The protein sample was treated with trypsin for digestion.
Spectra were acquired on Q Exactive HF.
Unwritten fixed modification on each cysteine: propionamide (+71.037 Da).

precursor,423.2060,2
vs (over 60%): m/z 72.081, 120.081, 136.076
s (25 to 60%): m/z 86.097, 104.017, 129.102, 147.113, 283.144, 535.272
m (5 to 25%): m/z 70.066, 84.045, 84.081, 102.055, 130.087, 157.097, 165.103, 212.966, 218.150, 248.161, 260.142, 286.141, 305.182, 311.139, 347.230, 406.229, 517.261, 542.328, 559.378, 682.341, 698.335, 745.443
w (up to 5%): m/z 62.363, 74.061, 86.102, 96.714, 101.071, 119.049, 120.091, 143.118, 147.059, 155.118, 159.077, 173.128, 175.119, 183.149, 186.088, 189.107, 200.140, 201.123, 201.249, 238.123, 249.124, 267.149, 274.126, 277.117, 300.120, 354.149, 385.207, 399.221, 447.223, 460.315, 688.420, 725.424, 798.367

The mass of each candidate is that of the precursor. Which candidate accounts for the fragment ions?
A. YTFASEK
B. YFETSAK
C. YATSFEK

B, YFETSAK. The b and y ion matches total 2 for A, 7 for B and 2 for C.

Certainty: 0.99
Assignments:
74.061 → T immonium
84.045 → E-H2O immonium
84.081 → K-NH3 immonium
102.055 → E immonium
120.081 → F immonium
129.102 → y(1)-H2O
130.087 → y(1)-NH3
136.076 → Y immonium
147.113 → y(1)
159.077 → internal SA
200.140 → y(2)-H2O
201.123 → y(2)-NH3
218.150 → y(2)
249.124 → internal FE-CO
277.117 → internal FE
283.144 → a(2)
305.182 → y(3)
311.139 → b(2)
406.229 → y(4)
517.261 → y(5)-H2O
535.272 → y(5)
682.341 → y(6)